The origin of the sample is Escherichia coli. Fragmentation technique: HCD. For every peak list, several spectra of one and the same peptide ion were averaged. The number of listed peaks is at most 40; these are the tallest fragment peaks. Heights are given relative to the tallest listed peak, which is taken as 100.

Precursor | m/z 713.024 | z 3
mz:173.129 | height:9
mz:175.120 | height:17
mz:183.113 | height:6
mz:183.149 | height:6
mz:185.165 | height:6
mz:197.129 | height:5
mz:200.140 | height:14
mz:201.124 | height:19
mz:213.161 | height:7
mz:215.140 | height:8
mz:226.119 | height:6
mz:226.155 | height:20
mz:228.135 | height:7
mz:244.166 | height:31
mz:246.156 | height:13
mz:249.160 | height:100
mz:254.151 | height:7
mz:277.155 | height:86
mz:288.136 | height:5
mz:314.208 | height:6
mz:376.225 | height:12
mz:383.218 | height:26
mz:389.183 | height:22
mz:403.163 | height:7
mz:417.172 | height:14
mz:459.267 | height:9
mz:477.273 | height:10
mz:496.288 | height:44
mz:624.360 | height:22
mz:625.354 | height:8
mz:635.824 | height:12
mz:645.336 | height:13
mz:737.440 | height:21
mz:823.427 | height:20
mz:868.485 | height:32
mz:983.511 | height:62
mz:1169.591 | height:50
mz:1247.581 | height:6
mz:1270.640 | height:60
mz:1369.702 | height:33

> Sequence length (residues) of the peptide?
17 residues.

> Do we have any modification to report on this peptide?
Yes, as follows: oxidation on M1.

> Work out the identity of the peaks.
175.120: y(1); 246.156: y(2); 383.218: y(3); 624.360: y(5); 737.440: y(6); 868.485: y(7); 983.511: y(8); 1169.591: y(9); 1270.640: y(10); 635.824: y(10)++; 1369.702: y(11); 823.427: y(13)++; 173.129: internal VT-CO; 183.113: internal VT-H2O; 185.165: internal IV-CO; 201.124: internal VT; 213.161: internal IV; 249.160: internal YI-CO; 277.155: internal YI; 288.136: internal TW; 314.208: internal IVT; 376.225: internal YIV; 403.163: internal TWD; 477.273: internal YIVT; 625.354: y(5) iso1

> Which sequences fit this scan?
M(ox)SEKYIVTWDMLQIHAR, probability 0.99

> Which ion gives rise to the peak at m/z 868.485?
The annotation at m/z 868.485 is y(7), which stands for the last 7 residues (MLQIHAR), charge 1+.

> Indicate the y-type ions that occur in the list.
y1, y2, y3, y5, y6, y7, y8, y9, y10, y11 and y13.